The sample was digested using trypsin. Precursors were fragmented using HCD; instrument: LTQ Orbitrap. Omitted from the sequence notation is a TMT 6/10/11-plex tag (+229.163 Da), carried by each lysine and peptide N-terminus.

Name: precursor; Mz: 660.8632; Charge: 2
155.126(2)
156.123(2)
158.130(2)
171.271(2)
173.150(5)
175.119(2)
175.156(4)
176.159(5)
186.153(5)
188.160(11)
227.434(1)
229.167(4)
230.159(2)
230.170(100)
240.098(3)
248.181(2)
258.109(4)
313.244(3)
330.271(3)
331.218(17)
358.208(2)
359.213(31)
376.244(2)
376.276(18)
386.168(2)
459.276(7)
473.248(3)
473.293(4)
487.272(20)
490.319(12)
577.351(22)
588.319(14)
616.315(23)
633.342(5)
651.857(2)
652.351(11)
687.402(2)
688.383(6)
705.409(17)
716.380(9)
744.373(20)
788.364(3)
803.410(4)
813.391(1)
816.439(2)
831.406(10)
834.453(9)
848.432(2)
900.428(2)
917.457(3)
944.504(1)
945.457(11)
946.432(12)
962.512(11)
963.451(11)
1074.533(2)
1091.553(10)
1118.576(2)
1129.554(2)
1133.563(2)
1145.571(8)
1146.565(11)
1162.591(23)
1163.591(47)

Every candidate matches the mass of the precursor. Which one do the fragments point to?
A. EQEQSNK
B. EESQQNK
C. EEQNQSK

A, peptide EQEQSNK. The b and y ion matches total 12 for A, 6 for B and 6 for C.

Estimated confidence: 99%
What each peak is: 376.28 y1; 490.32 y2; 577.35 y3; 705.41 y4; 834.45 y5; 962.51 y6; 359.21 b1; 487.27 b2; 616.32 b3; 744.37 b4; 831.41 b5; 945.46 b6; 473.29 y2-NH3; 687.40 y4-H2O; 688.38 y4-NH3; 816.44 y5-H2O; 944.50 y6-H2O; 473.25 y6-NH3++; 813.39 b5-H2O; 331.22 a1; 459.28 a2; 588.32 a3; 716.38 a4; 803.41 a5; 917.46 a6; 651.86 precursor-H2O++; 652.35 precursor-NH3++; 240.10 QE-H2O internal; 258.11 QE internal; 386.17 QEQ internal; 230.17 tag ion